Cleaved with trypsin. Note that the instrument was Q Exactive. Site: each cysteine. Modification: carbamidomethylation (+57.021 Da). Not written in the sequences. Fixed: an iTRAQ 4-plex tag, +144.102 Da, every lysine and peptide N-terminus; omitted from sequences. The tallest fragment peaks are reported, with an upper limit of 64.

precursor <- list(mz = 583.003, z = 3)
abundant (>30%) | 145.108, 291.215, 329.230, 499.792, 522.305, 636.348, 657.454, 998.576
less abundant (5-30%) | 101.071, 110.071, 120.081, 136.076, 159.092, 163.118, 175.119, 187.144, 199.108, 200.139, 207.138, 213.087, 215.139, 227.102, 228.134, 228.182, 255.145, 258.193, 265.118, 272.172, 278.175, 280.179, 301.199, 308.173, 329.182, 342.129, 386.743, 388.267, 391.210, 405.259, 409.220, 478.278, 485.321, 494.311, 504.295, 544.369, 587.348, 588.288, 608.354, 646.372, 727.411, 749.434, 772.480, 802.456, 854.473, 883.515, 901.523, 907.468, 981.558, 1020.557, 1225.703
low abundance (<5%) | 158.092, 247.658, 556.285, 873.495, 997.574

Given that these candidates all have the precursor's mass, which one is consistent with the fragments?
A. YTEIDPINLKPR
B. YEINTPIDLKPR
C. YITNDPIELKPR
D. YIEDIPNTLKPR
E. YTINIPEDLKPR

E (YTINIPEDLKPR). Ion types: b and y; matched: 7 for A, 8 for B, 9 for C, 6 for D and 16 for E.

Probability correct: 99%
What each peak is: 136.076 [imm(Y)], 145.108 [whole tag], 158.092 [y1-17], 175.119 [y1], 187.144 [int. TI-28], 199.108 [int. PE-28], 200.139 [int. IN-28], 215.139 [int. TI], 227.102 [int. PE], 228.134 [int. IN], 255.145 [y2-17], 272.172 [y2], 280.179 [a1], 308.173 [b1], 329.182 [int. TIN], 329.230 [y4^2], 342.129 [int. PED], 386.743 [y5^2], 391.210 [b2-18], 409.220 [b2], 494.311 [a3], 499.792 [y7^2], 504.295 [b3-18], 522.305 [b3], 544.369 [y3], 608.354 [a4], 636.348 [b4], 657.454 [y4], 727.411 [int. PEDLK], 749.434 [b5], 772.480 [y5], 883.515 [y6-18], 901.523 [y6], 981.558 [y7-17], 998.576 [y7], 1225.703 [y9]